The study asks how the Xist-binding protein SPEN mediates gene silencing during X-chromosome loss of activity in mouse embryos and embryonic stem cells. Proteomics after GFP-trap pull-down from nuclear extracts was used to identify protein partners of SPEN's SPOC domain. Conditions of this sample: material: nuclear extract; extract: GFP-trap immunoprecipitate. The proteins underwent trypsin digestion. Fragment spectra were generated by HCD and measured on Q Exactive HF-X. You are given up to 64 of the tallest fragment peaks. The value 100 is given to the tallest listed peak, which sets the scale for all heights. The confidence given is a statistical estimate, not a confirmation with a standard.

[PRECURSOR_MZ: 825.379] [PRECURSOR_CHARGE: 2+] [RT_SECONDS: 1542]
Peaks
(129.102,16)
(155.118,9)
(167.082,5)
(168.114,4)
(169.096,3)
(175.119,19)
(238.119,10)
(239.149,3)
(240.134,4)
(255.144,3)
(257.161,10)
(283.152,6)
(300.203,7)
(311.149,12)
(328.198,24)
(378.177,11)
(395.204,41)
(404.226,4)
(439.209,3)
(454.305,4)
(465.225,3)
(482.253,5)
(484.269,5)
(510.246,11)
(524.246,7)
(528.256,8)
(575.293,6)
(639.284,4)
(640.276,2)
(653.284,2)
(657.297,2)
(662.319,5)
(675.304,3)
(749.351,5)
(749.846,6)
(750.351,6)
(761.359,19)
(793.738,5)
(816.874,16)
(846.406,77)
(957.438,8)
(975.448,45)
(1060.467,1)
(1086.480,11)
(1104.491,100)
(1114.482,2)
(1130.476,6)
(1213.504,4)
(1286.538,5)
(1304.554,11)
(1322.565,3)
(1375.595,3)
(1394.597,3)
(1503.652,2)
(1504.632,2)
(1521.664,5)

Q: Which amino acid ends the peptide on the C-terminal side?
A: Arginine, written R.

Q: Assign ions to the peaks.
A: y(1) 175.119 | y(4) 404.226 | y(6) 575.293 | y(7) 662.319 | y(8) 749.351 | y(9) 846.406 | y(10) 975.448 | y(11) 1104.491 | y(12) 1322.565 | y(15) 1521.664 | b(3) 257.161 | b(4) 328.198 | b(6) 675.304 | y(10)-H2O 957.438 | y(11)-H2O 1086.480 | y(12)-H2O 1304.554 | y(13)-H2O 1375.595 | y(15)-H2O 1503.652 | y(15)-NH3 1504.632 | b(2)-H2O 168.114 | b(2)-NH3 169.096 | b(3)-H2O 239.149 | b(3)-NH3 240.134 | b(5)-H2O 528.256 | b(6)-H2O 657.297 | b(11)-H2O 1114.482 | b(13)-NH3 1286.538 | a(4) 300.203 | p-NH3++ 816.874

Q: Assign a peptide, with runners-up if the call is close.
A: KGAAW(diox)EEPSSGNGTAR
ID confidence: 90%